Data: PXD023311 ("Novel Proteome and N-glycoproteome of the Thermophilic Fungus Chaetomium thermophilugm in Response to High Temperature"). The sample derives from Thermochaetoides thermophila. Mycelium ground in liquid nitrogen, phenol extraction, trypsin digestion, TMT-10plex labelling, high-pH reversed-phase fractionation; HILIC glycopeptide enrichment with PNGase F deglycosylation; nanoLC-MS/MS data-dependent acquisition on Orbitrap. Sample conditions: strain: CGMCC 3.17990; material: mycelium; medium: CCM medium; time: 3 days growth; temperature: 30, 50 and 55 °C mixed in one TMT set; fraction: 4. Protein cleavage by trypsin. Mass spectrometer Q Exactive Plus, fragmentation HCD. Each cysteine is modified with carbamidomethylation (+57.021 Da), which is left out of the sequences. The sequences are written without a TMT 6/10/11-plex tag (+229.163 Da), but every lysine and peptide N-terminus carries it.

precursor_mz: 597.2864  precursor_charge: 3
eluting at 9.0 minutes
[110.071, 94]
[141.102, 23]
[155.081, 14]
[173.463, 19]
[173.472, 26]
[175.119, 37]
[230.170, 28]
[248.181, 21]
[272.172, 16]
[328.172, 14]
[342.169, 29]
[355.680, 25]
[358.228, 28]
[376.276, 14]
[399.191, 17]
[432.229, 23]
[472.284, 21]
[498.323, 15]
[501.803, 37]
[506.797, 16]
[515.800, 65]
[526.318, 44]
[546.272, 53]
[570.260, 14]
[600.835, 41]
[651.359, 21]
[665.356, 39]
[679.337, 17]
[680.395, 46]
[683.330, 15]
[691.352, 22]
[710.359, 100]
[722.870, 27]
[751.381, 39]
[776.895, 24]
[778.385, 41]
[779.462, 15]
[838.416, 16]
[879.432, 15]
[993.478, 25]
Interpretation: SDNHNNTSGQYPAR (firm, 99%)
Modifications: only the fixed ones
Elemental formula: C70[13C]4H113N24[15N]O27
Matched intensity: 33%
Bonds covered: 8 of 13
From protein: HTH La-type RNA-binding domain-containing protein (CTHT_0009940, G0S0G5)
Residues: 517-530
Taxon: Chaetomium thermophilum
Precursor neutral mass: 1788.837 Da
Peak assignments:
[110.071, 94] [Imm-H]
[141.102, 23] [?]
[155.081, 14] [?]
[173.463, 19] [?]
[173.472, 26] [?]
[175.119, 37] [y1]
[230.170, 28] [tag ion]
[248.181, 21] [?]
[272.172, 16] [?]
[328.172, 14] [?]
[342.169, 29] [b4^2]
[355.680, 25] [?]
[358.228, 28] [?]
[376.276, 14] [?]
[399.191, 17] [b5^2]
[432.229, 23] [b2]
[472.284, 21] [?]
[498.323, 15] [?]
[501.803, 37] [?]
[506.797, 16] [?]
[515.800, 65] [?]
[526.318, 44] [?]
[546.272, 53] [b3]
[570.260, 14] [?]
[600.835, 41] [?]
[651.359, 21] [?]
[665.356, 39] [?]
[679.337, 17] [?]
[680.395, 46] [?]
[683.330, 15] [b4]
[691.352, 22] [y6]
[710.359, 100] [?]
[722.870, 27] [?]
[751.381, 39] [?]
[776.895, 24] [?]
[778.385, 41] [y7]
[779.462, 15] [?]
[838.416, 16] [?]
[879.432, 15] [y8]
[993.478, 25] [y9]